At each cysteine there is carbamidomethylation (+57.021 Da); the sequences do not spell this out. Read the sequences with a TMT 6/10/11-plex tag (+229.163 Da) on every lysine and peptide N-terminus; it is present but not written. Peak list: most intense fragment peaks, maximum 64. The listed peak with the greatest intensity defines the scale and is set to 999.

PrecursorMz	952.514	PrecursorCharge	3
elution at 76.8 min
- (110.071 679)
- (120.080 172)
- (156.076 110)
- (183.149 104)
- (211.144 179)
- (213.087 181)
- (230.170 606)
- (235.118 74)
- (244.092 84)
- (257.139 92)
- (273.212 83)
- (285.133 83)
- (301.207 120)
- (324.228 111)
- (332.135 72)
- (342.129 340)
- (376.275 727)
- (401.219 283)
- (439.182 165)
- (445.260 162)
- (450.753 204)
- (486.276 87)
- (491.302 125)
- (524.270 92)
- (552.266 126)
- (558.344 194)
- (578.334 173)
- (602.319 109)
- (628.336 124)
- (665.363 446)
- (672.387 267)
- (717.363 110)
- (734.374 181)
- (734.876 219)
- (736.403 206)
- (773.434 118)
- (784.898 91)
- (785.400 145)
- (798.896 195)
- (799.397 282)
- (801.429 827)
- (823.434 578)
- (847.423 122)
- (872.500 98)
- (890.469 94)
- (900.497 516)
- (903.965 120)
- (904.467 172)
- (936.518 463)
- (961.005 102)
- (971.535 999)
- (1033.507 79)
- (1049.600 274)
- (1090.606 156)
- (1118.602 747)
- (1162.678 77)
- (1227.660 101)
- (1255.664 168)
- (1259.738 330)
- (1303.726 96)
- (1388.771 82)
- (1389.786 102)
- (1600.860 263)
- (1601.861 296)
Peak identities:
110.071 → imm H
120.080 → imm F
183.149 → int. PI-CO
211.144 → int. PI
213.087 → int. PD
230.170 → whole tag
235.118 → int. HP
244.092 → int. NE
257.139 → int. FH-CO
273.212 → a1
285.133 → int. FH
301.207 → b1
324.228 → int. PII
342.129 → int. PDE
376.275 → y1
439.182 → int. PDEP
445.260 → b3
491.302 → y2
552.266 → int. PDEPI
558.344 → b4
578.334 → y3
628.336 → b10++
665.363 → y4
672.387 → b5
734.374 → b12++
734.876 → b12++ 13C
736.403 → y5
773.434 → a6
798.896 → b13++
799.397 → b13++ 13C
801.429 → b6
823.434 → y6
847.423 → b14++
872.500 → a7
900.497 → b7
903.965 → b15++
904.467 → b15++ 13C
936.518 → y7
971.535 → b8
1049.600 → y8
1090.606 → a9
1118.602 → b9
1162.678 → y9
1227.660 → a10
1255.664 → b10
1259.738 → y10
1388.771 → y11
1389.786 → y11 13C
1600.860 → y13
1601.861 → y13 13C
Call: AGSINEVAFHPDEPIILSASSDK 0.65 or AGSINEVAFHPDEPIIISASSDK 0.35
Leucine and isoleucine cannot be told apart here.
Measured neutral mass: 2854.520 Da

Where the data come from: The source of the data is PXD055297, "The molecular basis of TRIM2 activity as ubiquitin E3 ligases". The study covers Homo sapiens and Mus musculus. Sample conditions: method: TMT isobaric labelling, high pH reversed-phase fractionation, nanoLC-MS/MS DDA; fraction: fraction 11. Peptides were produced with trypsin as the protease. Tandem mass spectra were obtained by HCD.